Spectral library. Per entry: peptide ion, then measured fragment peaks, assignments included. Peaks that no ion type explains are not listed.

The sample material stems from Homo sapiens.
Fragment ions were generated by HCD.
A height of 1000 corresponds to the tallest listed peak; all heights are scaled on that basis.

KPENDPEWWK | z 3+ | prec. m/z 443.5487
BEGIN PEAKS
129.103	160 y1-H2O
130.087	94 y1-NH3
147.114	174 y1
159.093	383 imm(W)
199.109	107 int(PE-CO)
209.130	54 b2-NH3
226.156	251 b2
227.104	262 int(PE)
292.639	42 b5^2
315.183	29 y2-H2O
316.131	30 int(EW)
316.167	46 y2-NH3
333.194	343 y2
337.188	89 b3-H2O
341.144	74 int(PEN)
355.200	121 b3
364.184	171 y5-H2O^2
373.193	319 y5^2
413.184	141 int(PEW)
452.217	266 b4-NH3
456.174	218 int(PEND)
469.244	208 b4
502.247	34 y3-NH3
519.274	563 y3
566.259	164 b5-H2O
567.244	293 b5-NH3
584.271	1000 b5
630.307	380 y4-H2O
648.318	231 y4
664.300	18 b6-NH3
681.326	87 b6
745.371	272 y5
810.363	85 b7
END PEAKS
ID confidence: confident